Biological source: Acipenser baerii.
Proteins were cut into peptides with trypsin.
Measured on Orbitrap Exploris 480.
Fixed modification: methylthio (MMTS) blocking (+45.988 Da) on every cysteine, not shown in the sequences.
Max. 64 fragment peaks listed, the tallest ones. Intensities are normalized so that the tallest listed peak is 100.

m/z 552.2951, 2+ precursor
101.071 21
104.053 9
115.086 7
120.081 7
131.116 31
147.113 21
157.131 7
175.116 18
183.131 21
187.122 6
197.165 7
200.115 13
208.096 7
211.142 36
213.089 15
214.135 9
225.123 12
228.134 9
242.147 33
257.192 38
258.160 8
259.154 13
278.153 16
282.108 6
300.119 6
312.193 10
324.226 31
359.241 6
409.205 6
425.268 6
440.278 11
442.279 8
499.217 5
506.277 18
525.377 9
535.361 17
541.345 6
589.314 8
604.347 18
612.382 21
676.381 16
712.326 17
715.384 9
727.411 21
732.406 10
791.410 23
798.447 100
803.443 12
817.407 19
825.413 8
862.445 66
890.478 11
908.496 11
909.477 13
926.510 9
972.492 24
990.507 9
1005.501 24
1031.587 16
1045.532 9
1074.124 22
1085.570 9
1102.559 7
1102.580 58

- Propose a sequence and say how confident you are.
  IQADAVM[+15.9949]ALR
ID confidence: firm

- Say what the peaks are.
  798.447: y8-CH4SO
862.445: y8
242.147: b2
972.492: y9-H2O
791.410: y7
101.071: Imm-Q
727.411: y7-CH4SO
612.382: y6-CH4SO
506.277: y4
175.116: y1
676.381: y6
225.123: b2-NH3
926.510: y9-CH4SO
990.507: y9
104.053: Imm-M
442.279: y4-CH4SO
359.241: y3
541.345: y5-CH4SO
Looks chimeric with: KTPLLPDSAQVNIMK, 3+, precursor 552.31. Ions: y1 147.113, y2 278.153, y5 604.347, y6 732.406, y7 803.443, y8 890.478, y9 1005.501, y10 1102.559